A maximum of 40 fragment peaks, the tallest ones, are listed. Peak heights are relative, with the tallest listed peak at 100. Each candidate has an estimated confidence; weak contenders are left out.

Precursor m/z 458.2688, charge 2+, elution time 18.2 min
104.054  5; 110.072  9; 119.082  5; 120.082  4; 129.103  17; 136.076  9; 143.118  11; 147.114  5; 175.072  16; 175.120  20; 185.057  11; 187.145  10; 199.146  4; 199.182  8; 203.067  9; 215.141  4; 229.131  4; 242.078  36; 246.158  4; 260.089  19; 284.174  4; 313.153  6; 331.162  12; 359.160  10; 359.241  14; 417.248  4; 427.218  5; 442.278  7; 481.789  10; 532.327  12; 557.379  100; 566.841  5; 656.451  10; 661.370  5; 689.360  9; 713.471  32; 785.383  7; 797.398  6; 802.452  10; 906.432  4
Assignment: DSGVVVIAR
Certainty: 0.99
Cleavages seen: 6 of 8
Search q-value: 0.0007
Observed mass: 914.523 Da
Ion assignments: 175.072 is a(2), 175.120 is y(1), 185.057 is b(2)-18, 199.146 is int VV, 203.067 is b(2), 229.131 is y(2)-17, 242.078 is b(3)-18, 246.158 is y(2), 260.089 is b(3), 331.162 is a(4), 359.160 is b(4), 359.241 is y(3), 557.379 is y(5), 656.451 is y(6), 713.471 is y(7)

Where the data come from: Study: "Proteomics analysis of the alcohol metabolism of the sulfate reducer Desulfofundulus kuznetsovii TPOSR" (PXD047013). Species sampled: Desulfofundulus sp. TPOSR. Conditions of this sample: strain: TPOSR (DSM 110707); genome: GCF_011393055.1; material: cells; treatment: lactate (20 mM) as electron donor; time: mid-exponential phase. Proteolysis: trypsin. How were the spectra acquired? On Orbitrap Exploris 480, using HCD.